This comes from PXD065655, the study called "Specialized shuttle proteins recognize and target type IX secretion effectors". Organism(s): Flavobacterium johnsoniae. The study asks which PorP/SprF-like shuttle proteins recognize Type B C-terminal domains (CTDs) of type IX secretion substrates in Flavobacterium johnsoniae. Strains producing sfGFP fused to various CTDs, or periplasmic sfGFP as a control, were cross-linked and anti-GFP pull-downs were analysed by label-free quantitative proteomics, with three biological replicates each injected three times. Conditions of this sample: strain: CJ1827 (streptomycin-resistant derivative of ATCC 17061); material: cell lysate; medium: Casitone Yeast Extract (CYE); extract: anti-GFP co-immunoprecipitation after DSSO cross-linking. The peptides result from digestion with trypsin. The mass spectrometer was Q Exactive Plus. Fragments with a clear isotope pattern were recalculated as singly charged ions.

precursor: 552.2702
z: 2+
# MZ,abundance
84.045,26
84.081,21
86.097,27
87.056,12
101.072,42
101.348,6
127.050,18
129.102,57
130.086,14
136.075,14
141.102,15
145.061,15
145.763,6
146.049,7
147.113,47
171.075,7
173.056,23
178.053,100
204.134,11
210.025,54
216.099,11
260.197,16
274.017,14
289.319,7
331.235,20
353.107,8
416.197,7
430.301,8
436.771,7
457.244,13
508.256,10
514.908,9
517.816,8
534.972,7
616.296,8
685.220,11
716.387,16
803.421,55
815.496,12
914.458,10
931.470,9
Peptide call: GDQSD(cam)NVALK (confidence 0.75)
Peak assignments: y1-H2O+ 129.10; y7+ 803.42; y1+ 147.11; imm Q 101.07; imm L/I 86.10; imm Q-NH3 84.05; b2+ 173.06; imm K-NH3 84.08; y3+ 331.24; y6+ 716.39; y2+ 260.20; a2+ 145.06; y1-NH3+ 130.09; y8-H2O++ 457.24; imm N 87.06; y8-NH3+ 914.46; y8+ 931.47; y4+ 430.30